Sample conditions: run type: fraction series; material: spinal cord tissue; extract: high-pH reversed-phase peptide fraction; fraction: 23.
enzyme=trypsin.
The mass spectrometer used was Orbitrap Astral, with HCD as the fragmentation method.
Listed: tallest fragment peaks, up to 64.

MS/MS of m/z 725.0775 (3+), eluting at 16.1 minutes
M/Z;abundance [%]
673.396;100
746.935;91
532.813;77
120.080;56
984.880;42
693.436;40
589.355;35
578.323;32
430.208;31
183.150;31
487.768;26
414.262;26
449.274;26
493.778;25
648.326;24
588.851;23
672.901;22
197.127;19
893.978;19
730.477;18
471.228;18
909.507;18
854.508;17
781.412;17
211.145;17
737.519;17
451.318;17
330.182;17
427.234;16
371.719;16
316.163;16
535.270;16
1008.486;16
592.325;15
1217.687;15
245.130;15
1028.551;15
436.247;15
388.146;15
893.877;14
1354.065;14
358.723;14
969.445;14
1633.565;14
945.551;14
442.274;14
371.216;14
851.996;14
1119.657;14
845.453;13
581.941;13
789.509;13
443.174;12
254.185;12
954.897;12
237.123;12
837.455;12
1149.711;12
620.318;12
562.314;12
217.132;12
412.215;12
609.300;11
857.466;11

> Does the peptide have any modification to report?
Yes. The peptide carries the following: a TMTpro tag on the N-terminus and a TMTpro tag on K1.

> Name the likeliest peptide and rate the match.
(+304.21)-K(+304.21)PDDLPAFPLFSAF
Estimated confidence: very strong

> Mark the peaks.
immonium F (120.080), y2 (237.123), int PAF (316.163), y4 (471.228), b4++ (532.813), b5++ (589.355), b7++ (673.396), b1 (737.519), b8++ (746.935), b10++ (851.996)

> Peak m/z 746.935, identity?
The signal at m/z 746.935 is annotated b8++: the first 8 residues (KPDDLPAF), charge 2+.